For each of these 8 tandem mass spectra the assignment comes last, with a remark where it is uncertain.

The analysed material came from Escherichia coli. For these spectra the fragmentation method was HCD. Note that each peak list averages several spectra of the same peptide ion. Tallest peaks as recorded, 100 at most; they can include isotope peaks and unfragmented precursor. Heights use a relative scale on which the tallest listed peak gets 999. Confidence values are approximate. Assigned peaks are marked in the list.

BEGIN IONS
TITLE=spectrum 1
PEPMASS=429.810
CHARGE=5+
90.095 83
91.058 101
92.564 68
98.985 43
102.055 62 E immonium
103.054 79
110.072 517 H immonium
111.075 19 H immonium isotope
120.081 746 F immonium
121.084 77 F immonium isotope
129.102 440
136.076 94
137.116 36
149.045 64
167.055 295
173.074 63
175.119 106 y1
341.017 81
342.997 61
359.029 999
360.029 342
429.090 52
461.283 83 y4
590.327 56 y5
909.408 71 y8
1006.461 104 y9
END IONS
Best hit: FPEHC(cam)GIGIKPCSEEGTKR (high)
Organism: Escherichia coli

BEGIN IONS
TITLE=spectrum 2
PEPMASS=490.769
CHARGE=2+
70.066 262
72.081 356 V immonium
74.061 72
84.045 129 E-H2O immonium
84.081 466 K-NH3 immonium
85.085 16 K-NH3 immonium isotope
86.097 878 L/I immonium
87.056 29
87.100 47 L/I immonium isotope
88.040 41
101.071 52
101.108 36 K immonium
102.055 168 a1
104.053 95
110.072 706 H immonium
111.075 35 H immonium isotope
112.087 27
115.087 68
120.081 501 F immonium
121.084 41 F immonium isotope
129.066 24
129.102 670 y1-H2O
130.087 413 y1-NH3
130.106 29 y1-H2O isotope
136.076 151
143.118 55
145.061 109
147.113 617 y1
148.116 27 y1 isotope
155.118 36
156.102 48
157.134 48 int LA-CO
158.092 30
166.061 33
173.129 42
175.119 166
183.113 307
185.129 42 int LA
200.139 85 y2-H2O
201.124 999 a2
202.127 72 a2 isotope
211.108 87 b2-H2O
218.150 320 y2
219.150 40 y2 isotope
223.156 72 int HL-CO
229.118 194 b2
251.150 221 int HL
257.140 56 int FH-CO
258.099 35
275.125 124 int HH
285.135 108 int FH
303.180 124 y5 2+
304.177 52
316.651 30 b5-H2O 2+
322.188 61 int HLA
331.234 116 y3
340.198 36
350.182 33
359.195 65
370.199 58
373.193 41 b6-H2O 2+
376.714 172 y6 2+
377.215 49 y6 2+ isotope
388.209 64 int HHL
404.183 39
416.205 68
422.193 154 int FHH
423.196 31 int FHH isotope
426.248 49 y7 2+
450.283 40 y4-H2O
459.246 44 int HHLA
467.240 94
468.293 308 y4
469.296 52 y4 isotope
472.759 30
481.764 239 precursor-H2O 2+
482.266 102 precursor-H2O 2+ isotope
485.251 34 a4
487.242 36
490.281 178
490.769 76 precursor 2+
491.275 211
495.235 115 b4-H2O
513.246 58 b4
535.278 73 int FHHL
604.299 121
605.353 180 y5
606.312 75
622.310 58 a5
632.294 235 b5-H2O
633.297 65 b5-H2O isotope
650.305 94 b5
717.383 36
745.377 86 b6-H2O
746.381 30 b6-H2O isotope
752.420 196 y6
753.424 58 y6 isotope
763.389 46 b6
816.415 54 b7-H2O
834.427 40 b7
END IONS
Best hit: EVFHHLAK (very high)
Organism: Escherichia coli

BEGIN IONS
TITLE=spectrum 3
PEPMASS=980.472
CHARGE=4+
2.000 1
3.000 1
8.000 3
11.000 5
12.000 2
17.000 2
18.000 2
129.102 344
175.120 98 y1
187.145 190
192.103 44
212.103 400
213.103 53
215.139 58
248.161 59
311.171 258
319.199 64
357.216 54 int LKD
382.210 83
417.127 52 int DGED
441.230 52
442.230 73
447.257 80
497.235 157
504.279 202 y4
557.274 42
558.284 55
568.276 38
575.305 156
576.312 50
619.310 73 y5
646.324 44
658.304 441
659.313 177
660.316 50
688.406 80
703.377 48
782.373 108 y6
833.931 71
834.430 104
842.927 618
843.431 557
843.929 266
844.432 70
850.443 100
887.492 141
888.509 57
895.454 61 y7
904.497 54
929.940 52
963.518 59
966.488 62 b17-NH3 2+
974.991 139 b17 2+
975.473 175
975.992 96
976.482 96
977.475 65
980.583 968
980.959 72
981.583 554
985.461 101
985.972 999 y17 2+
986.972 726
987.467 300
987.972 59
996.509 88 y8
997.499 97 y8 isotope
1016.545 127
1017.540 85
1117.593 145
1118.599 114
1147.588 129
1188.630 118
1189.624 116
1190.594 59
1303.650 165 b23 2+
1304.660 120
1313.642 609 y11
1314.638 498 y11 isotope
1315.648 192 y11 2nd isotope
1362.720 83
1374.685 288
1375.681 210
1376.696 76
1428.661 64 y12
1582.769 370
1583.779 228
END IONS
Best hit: FIC(cam)TGRPDEGIPAVC(cam)FKLKDGEDPGYTLYDLSER (high)

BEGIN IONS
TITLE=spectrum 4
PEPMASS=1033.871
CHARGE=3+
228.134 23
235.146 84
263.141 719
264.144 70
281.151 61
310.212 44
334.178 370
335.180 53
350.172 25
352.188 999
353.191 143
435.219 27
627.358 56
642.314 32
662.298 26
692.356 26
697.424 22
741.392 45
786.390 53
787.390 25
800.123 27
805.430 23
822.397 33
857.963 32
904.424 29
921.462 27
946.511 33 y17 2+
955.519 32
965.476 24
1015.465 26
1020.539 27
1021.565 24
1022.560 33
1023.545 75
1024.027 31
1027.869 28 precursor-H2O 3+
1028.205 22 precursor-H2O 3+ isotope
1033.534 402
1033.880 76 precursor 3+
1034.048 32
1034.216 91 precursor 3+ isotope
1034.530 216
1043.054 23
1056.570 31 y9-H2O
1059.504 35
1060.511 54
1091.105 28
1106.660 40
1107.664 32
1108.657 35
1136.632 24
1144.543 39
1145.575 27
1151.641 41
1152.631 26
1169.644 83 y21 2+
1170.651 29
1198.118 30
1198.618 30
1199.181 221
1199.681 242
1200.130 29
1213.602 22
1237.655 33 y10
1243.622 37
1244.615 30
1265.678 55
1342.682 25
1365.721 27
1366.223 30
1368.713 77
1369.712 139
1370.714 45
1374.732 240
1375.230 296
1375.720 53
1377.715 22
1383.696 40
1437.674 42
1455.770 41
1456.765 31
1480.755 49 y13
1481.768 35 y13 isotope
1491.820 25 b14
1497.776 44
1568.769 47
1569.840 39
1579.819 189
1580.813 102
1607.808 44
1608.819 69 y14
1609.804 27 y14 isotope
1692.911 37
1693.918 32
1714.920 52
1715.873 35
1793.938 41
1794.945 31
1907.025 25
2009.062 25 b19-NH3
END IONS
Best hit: FDSLGNKN(deam)ALFGIIQGSVYEDLRDISVK (moderate); else FDSLGN(deam)KNALFGIIQGSVYEDLRDISVK (very low); else FDSLGNKNALFGIIQ(deam)GSVYEDLRDISVK (very low)
Organism: Escherichia coli

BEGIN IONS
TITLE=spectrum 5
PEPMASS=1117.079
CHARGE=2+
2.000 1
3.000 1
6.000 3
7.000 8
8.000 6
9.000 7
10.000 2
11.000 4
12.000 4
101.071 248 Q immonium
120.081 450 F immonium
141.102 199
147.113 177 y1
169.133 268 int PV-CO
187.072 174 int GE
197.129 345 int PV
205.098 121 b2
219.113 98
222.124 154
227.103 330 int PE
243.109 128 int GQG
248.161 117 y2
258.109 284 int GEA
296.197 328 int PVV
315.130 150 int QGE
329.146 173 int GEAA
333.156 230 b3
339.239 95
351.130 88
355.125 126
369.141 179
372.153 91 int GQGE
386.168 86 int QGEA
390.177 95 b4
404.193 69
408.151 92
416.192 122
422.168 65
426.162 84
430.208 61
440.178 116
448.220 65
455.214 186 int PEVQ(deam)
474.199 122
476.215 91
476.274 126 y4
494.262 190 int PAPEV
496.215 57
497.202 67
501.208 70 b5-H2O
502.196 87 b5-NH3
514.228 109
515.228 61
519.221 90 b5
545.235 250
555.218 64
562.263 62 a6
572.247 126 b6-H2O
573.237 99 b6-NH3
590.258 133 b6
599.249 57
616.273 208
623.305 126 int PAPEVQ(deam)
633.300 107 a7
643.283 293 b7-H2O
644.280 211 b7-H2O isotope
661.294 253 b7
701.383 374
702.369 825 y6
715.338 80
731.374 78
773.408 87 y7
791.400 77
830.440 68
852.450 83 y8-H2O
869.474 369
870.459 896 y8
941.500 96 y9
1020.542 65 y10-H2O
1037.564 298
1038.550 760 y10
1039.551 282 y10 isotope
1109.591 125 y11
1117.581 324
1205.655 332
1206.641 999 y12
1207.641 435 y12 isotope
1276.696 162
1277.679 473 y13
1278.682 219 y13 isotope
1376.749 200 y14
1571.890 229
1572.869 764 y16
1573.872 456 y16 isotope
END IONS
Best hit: FGQGEAAPVVAPAPAPAPEVQ(deam)TK (very high)
Organism: Escherichia coli

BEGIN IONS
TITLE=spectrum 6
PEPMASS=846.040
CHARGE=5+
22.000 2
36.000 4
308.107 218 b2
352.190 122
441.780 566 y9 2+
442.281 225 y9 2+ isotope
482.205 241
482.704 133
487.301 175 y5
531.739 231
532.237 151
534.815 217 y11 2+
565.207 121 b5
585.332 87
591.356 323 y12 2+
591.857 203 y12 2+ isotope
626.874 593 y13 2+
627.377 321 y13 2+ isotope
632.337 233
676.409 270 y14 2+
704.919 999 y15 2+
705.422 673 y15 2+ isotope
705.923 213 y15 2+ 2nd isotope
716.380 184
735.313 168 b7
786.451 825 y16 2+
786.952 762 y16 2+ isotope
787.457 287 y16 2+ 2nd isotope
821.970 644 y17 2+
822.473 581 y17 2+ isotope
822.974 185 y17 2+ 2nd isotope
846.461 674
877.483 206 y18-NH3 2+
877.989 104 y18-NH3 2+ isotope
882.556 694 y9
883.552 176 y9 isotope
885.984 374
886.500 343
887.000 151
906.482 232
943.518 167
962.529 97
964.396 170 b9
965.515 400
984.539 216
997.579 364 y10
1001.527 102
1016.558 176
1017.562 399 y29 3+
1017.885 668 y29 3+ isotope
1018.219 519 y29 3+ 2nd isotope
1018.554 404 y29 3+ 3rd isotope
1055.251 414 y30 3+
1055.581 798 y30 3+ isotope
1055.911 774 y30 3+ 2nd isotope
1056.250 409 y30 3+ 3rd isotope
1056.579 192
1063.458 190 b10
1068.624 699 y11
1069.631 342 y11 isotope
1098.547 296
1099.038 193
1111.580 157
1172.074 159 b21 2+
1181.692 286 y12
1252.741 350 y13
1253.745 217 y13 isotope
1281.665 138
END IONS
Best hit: FC(cam)GAEGLNN(deam)VITLSTFRNAEFLQAYGVAIADGPLKGLAAR (low); else FC(cam)GAEGLN(deam)NVITLSTFRNAEFLQAYGVAIADGPLKGLAAR (very low); else FC(cam)GAEGLNNVITLSTFRN(deam)AEFLQAYGVAIADGPLKGLAAR (very low)
Organism: Escherichia coli

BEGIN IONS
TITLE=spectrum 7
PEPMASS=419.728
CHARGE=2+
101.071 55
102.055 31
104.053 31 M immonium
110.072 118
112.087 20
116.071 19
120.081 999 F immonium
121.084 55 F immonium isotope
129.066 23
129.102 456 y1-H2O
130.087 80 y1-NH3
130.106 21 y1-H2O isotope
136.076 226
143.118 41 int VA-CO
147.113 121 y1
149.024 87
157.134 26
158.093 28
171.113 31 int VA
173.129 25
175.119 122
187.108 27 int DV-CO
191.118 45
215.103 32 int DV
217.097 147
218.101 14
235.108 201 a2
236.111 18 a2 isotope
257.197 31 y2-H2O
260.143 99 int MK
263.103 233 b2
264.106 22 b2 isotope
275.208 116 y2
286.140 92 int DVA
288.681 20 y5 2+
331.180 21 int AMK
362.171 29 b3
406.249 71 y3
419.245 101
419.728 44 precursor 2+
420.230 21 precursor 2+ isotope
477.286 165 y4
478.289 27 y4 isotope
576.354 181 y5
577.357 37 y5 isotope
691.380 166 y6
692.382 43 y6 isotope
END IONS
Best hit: FDVAMKK (very high)
Organism: Escherichia coli

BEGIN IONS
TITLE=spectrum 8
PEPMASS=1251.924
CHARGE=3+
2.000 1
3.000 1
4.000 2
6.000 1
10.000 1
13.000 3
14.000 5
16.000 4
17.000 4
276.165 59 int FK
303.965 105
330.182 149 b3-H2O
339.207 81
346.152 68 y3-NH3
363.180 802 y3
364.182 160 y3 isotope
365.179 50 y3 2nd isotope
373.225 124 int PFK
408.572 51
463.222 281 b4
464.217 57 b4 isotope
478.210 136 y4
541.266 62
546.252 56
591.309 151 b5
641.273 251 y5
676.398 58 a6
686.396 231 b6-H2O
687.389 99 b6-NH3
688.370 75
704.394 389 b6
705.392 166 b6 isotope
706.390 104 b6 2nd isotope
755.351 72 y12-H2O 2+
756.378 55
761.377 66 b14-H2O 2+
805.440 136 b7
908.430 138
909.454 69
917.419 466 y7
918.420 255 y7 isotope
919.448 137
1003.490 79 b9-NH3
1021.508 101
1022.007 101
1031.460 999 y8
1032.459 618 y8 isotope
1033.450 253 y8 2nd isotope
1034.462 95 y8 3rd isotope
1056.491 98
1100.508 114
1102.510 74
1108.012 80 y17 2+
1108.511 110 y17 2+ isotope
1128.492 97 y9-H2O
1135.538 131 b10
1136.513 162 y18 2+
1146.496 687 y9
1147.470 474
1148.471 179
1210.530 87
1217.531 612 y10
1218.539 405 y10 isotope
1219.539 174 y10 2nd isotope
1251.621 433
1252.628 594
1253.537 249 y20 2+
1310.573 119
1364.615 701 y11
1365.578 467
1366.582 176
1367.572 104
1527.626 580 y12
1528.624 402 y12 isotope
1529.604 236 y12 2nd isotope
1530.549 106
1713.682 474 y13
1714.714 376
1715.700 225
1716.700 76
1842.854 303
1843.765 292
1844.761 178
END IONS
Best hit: FSIDKLTNTDLSFGPFKEWYFAN(deam)NYIYDMGR (high); else FSIDKLTNTDLSFGPFKEWYFANN(deam)YIYDMGR (very low)
Organism: Escherichia coli